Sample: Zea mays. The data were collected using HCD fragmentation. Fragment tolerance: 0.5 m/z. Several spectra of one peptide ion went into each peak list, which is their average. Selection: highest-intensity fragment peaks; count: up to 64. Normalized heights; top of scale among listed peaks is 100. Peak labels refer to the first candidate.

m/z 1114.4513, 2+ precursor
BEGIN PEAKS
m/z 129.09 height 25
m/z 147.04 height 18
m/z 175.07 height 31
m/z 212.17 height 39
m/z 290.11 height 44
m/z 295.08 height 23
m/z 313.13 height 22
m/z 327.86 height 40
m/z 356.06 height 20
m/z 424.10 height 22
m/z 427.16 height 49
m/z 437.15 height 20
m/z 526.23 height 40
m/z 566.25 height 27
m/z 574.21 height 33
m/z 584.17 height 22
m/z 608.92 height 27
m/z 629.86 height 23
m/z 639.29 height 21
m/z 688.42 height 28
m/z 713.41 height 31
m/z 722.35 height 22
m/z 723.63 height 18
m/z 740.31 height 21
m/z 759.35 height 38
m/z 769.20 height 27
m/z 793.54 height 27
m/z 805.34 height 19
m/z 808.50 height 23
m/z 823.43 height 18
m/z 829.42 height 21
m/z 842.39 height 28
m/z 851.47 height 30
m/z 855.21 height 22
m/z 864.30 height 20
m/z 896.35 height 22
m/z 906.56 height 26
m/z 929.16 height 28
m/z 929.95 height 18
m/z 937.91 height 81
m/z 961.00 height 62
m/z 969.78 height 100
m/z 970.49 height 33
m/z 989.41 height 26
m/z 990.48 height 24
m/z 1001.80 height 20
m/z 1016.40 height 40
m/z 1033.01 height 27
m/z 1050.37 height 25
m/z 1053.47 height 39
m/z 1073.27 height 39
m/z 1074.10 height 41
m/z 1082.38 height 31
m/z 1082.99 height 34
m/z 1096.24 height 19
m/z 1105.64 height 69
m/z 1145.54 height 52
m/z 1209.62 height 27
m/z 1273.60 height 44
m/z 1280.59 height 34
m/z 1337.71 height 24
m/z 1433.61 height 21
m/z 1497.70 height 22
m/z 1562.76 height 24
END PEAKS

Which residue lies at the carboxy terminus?
Arginine, symbol R.

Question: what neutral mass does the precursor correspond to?
Subtract 1.00728 from the m/z and multiply the result by 2: 2226.888 Da.

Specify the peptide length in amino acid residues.
Its length is 19 residues.

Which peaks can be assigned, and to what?
- y1, 175.07
- y3, 437.15
- y4, 574.21
- y5, 688.42
- y6, 759.35
- y7, 906.56
- y8, 1053.47
- y10, 1209.62
- y11, 1280.59
- y12, 1337.71
- y13, 1497.70
- y15++, 864.30
- b16++, 896.35
- y13-H2O++, 740.31
- b5-H2O, 584.17
- y2 or b2, 290.11
- y17++ or b17++, 969.78
- p-H2O++, 1105.64

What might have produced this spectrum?
1. EC[+57.0215]PNTEC[+57.0215]GAGVFM[+15.9949]ANHFDR [very high, 99%]

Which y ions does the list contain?
y1, y3, y4, y5, y6, y7, y8, y10, y11, y12, y13 and y15.

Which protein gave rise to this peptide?
Ubiquitin-ribosomal protein eS31 fusion protein (UBF9, P27923), residues 121 to 139.